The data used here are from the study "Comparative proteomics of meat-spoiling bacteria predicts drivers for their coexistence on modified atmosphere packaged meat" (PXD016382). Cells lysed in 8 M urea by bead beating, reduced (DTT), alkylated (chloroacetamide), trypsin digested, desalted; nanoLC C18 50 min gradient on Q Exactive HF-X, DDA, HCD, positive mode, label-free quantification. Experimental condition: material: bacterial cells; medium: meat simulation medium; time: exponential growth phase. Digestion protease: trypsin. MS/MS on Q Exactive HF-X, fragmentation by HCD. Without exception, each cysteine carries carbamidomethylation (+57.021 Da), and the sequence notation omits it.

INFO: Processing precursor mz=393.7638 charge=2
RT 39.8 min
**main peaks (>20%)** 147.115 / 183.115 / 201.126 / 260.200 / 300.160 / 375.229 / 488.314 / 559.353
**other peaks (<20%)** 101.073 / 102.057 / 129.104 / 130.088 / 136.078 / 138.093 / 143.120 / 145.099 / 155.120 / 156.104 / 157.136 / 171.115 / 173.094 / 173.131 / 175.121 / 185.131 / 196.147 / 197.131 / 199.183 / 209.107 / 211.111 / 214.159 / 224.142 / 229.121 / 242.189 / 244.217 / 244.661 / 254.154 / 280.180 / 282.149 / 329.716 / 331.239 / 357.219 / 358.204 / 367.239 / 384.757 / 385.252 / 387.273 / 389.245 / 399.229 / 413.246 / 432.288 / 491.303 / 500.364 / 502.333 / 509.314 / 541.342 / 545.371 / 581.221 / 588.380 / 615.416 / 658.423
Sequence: QLITAIK
Confidence in the match: 0.80
Next best: KVLEAVK (prob. 0.15)
More than one sequence is compatible with the scan.
Precursor neutral mass: 785.513 Da
Ion assignments, assuming the first: a(1) = 101.07, y(1)-H2O = 129.10, y(1)-NH3 = 130.09, y(1) = 147.12, a(2) = 214.16, b(2)-H2O = 224.14, y(2)-H2O = 242.19, y(2) = 260.20, y(3) = 331.24, p-H2O(2+) = 384.76, p-NH3(2+) = 385.25, y(4) = 432.29, b(5)-H2O = 509.31, y(5) = 545.37